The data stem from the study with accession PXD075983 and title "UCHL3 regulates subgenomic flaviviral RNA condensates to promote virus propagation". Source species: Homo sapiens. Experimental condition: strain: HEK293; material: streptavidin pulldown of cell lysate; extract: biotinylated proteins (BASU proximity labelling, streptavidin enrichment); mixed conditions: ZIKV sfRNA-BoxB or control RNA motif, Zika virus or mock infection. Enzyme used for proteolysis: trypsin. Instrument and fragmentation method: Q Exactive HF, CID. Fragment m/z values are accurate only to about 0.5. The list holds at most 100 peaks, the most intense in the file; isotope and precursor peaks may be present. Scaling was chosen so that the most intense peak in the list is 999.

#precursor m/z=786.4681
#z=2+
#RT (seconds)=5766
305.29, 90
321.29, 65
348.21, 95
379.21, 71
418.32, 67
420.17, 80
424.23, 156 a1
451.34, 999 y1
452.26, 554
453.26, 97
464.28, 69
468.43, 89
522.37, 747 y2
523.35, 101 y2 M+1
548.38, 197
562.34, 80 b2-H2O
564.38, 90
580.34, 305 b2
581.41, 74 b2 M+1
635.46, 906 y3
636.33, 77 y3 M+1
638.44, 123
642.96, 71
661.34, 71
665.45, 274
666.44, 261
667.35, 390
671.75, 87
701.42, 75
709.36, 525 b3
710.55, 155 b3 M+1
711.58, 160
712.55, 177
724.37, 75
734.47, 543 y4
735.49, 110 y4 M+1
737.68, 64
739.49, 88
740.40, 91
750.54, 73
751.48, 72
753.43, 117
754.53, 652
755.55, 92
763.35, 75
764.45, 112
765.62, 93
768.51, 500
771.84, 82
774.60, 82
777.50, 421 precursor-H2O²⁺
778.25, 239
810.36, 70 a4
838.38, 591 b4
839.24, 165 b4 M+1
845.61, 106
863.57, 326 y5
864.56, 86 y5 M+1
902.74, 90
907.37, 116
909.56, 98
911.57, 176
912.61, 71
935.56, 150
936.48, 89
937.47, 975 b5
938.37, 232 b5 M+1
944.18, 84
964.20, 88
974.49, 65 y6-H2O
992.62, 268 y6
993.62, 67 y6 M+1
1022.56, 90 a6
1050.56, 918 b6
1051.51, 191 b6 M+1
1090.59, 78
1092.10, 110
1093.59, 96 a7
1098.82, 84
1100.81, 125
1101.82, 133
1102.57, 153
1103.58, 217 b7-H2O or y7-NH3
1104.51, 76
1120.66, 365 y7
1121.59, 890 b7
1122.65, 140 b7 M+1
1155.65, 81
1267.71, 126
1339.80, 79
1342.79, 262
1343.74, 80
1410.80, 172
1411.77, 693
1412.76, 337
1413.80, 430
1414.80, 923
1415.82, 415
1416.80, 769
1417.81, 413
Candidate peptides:
1) (tmtpro)-FQEEVLAK(tmtpro) 99%
Chemical formula: C60[13C]14H120N12[15N]4O20 | Mass error: +0.0 ppm | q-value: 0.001 | Source protein: Activating signal cointegrator 1 complex subunit 1 (ASCC1, Q8N9N2) | Residues: 181-188 | Protein's organism: Homo sapiens | Residues the ladder does not order: none